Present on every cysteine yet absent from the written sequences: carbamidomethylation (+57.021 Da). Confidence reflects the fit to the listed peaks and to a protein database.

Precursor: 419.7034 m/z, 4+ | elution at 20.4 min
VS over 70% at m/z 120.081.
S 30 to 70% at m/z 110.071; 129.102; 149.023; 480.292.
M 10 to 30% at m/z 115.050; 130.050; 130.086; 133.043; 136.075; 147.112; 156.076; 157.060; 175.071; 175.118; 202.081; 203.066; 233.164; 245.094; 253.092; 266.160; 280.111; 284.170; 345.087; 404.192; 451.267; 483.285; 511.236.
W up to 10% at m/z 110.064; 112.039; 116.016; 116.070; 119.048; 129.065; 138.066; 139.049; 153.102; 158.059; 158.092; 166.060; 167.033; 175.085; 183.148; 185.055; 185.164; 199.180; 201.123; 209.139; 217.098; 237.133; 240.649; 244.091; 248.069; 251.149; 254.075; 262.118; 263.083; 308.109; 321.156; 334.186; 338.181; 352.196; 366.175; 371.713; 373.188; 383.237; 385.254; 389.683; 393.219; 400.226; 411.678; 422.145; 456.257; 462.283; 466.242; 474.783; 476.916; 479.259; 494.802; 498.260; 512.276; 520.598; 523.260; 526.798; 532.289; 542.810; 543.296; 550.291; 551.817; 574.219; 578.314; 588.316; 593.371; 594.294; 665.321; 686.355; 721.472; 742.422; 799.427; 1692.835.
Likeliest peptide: DSCFNSPM[+15.9949]KLPVHK, very strong
Modifications: oxidation on M8
Chemical formula: C72H114N20O22S2
Calculated monoisotopic mass: 1674.7858 Da
Precursor mass error: -0.8 ppm
Intensity explained: 51%
From protein: Interleukin-1 receptor accessory protein (IL1RAP, Q9NPH3)
Organism: Homo sapiens
Measured neutral mass: 1674.784 Da
Order taken from the database: D1-S2, C3-N5, P7-M8
Peak labels:
m/z 147.112: y1 +K
m/z 284.170: y2 +H
m/z 383.237: y3 +V
m/z 480.292: y4 +P
m/z 240.649: y4++
m/z 593.371: y5 +L
m/z 721.472: y6 +K
m/z 483.285: y8++ +PM[+15.9949]
m/z 526.798: y9++ +S
m/z 203.066: b2 +DS
m/z 129.102: y1-H2O
m/z 130.086: y1-NH3
m/z 266.160: y2-H2O
m/z 462.283: y4-H2O
m/z 494.802: y9-CH4SO++
m/z 185.055: b2-H2O
m/z 345.087: b3-H2O
m/z 175.071: a2
m/z 334.186: int PVH
m/z 373.188: int PM[+15.9949]K
m/z 422.145: int CFN
m/z 110.071: imm H
m/z 120.081: imm F
m/z 133.043: imm C(cam)

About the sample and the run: Species of origin: Homo sapiens. Sample details: material: urine; clinical group: healthy; extract: protein fraction (ultrafiltration retentate, digested); fraction: fraction 7-9; method: LC-MS/MS, Q Exactive. For these spectra the fragmentation method was HCD.